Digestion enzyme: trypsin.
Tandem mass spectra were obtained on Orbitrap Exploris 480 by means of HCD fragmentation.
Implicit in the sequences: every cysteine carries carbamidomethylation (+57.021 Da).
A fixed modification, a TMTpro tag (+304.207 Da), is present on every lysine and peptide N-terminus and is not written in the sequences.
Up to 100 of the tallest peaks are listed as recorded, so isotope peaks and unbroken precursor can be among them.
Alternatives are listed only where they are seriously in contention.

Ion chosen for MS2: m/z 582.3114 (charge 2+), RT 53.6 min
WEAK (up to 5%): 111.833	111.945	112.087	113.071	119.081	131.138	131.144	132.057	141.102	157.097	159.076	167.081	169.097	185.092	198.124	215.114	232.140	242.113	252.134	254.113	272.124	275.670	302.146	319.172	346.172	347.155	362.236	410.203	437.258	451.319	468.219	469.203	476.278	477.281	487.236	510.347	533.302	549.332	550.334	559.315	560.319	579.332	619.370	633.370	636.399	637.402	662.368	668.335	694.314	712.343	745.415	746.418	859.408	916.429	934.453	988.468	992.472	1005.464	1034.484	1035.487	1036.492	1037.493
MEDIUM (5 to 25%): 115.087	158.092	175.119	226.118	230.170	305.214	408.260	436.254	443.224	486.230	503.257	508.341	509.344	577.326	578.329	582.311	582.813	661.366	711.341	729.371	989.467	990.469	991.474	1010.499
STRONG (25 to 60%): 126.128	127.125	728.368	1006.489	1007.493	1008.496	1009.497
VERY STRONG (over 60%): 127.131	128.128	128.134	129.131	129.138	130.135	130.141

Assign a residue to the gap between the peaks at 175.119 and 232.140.
A gap of 57.021 fits glycine (G), residue mass 57.021.

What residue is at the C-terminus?
Residue: arginine (R).

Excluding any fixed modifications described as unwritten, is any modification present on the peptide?
No modifications to list.

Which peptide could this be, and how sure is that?
MPQPSSGR 99%

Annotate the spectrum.
175.12 y_1 +R | 232.14 y_2 +G | 319.17 y_3 +S | 503.26 y_5 +PS | 252.13 y_5^2 | 728.37 y_7 +PQ | 436.25 b_1 +M | 533.30 b_2 +P | 661.37 b_3 +Q | 158.09 y_1-17 | 215.11 y_2-17 | 302.15 y_3-17 | 486.23 y_5-17 | 711.34 y_7-17 | 408.26 a_1 | 633.37 a_3 | 582.31 parent^2 | 254.11 internal PSS-18 | 272.12 internal PSS | 410.20 internal PQPS | 112.09 immonium R-17 | 305.21 intact tag | 126.13 reporter ion | 127.13 reporter ion | 127.13 reporter ion | 128.13 reporter ion | 128.13 reporter ion | 129.13 reporter ion | 129.14 reporter ion | 130.14 reporter ion | 130.14 reporter ion | 131.14 reporter ion | 131.14 reporter ion | 437.26 b_1+i | 487.24 y_5-17+i | 582.81 parent^2+i | 662.37 b_3+i | 712.34 y_7-17+i | 729.37 y_7+i

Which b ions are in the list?
b1, b2 and b3.

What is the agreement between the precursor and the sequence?
Taking 582.3117 as the calculated m/z, the error equals -0.6 ppm.

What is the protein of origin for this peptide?
NADH dehydrogenase [ubiquinone] flavoprotein 3, mitochondrial (NDUFV3, P56181), residues 96 to 103.